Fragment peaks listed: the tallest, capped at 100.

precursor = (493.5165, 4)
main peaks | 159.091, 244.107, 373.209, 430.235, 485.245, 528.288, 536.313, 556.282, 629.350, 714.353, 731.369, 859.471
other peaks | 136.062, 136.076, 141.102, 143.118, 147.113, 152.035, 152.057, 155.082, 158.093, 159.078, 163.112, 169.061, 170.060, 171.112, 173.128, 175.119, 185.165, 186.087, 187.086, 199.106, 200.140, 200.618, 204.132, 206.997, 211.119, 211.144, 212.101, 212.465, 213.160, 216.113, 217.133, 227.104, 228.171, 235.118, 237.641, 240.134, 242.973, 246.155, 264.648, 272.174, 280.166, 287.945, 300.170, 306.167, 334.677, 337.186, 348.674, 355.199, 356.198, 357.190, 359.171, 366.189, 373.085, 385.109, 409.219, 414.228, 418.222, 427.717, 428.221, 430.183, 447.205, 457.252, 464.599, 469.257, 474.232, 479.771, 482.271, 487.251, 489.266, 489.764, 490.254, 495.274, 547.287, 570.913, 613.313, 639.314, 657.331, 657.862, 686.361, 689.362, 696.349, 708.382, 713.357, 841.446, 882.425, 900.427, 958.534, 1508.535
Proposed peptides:
- AREAGATGWIVKPFNPEK (prob. 0.99)
Chemical formula: C90H139N25O25
Calculated mass: 1970.0374 Da
Matched intensity: 76%
Bonds covered: 13 of 17
Protein's organism: Caulobacter vibrioides
Neutral mass: 1970.037 Da
Residues the ladder does not order: A1-E3, P13-F14, P16-E17
Explained peaks: 731.369 (y6) | 556.282 (b6) | 159.091 (imm W) | 485.245 (b5) | 714.353 (b8) | 859.471 (y7) | 373.209 (y3) | 430.235 (y7++) | 244.107 (internal GW) | 536.313 (y9++) | 528.288 (a6) | 629.350 (y10++) | 272.174 (internal WI-CO) | 958.534 (y8) | 147.113 (y1) | 414.228 (b12+++) | 696.349 (b8-H2O) | 657.331 (b7) | 185.165 (internal IV-CO) | 487.251 (y4) | 657.862 (y11++) | 216.113 (internal GW-CO) | 357.190 (b3) | 882.425 (b9-H2O) | 479.771 (y8++) | 428.221 (b4) | 228.171 (internal VK) | 366.189 (y6++) | 639.314 (b7-H2O) | 359.171 (internal PFN) | 900.427 (b9) | 686.361 (a8) | 213.160 (internal IV) | 457.252 (a5) | 708.382 (y12++) | 713.357 (y6-H2O) | 159.078 (internal TG) | 355.199 (y3-H2O) | 348.674 (b8-H2O++) | 841.446 (y7-H2O) | 300.170 (internal WI) | 211.119 (b2-NH3) | 489.266 (parent-NH3++++) | 227.104 (internal PE) | 212.101 (internal NP) | 199.106 (internal PE-CO)

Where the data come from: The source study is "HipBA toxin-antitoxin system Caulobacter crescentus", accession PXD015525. Species: Caulobacter vibrioides NA1000. The study examines three hipBA toxin-antitoxin modules in Caulobacter crescentus and their role in antibiotic persistence and phosphorylation of aminoacyl-tRNA synthetases. These runs are an initial phosphoproteome of unstressed wild-type NA1000 in exponential growth, analysed as strong cation exchange fractions enriched for phosphopeptides. The sample: strain: NA1000; material: cells; genotype: wild type; time: exponential phase; medium: PYE; extract: SCX fraction, IMAC phosphopeptide enrichment. Digested with trypsin. MS instrument: Q Exactive | fragmentation: HCD.